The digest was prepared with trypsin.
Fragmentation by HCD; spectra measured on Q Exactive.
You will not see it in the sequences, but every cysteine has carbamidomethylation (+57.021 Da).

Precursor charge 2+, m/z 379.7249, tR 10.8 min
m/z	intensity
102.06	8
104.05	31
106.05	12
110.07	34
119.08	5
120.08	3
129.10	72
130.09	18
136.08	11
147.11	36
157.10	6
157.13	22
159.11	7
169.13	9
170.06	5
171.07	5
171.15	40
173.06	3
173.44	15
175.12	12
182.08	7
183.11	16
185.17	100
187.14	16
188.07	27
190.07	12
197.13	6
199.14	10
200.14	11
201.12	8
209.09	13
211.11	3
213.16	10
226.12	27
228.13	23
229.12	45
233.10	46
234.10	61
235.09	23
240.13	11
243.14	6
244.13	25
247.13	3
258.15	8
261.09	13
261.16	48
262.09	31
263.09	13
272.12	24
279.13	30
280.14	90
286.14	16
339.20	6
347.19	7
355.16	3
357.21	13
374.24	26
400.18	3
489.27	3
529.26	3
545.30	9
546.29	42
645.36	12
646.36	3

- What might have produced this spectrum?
  LVGDLNK 0.99

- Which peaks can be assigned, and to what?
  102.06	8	?
104.05	31	?
106.05	12	?
110.07	34	?
119.08	5	?
120.08	3	?
129.10	72	y(1)-H2O
130.09	18	y(1)-NH3
136.08	11	?
147.11	36	y(1)
157.10	6	?
157.13	22	?
159.11	7	?
169.13	9	?
170.06	5	?
171.07	5	?
171.15	40	?
173.06	3	?
173.44	15	?
175.12	12	?
182.08	7	?
183.11	16	?
185.17	100	a(2)
187.14	16	?
188.07	27	?
190.07	12	?
197.13	6	?
199.14	10	?
200.14	11	?
201.12	8	?
209.09	13	?
211.11	3	?
213.16	10	b(2)
226.12	27	?
228.13	23	?
229.12	45	?
233.10	46	?
234.10	61	?
235.09	23	?
240.13	11	?
243.14	6	y(2)-H2O
244.13	25	y(2)-NH3
247.13	3	?
258.15	8	?
261.09	13	?
261.16	48	y(2)
262.09	31	?
263.09	13	?
272.12	24	int. VGD
279.13	30	?
280.14	90	?
286.14	16	int. GDL
339.20	6	?
347.19	7	?
355.16	3	?
357.21	13	y(3)-NH3
374.24	26	y(3)
400.18	3	int. GDLN
489.27	3	y(4)
529.26	3	y(5)-NH3
545.30	9	?
546.29	42	y(5)
645.36	12	y(6)
646.36	3	?

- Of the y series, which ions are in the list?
  y1, y2, y3, y4, y5 and y6.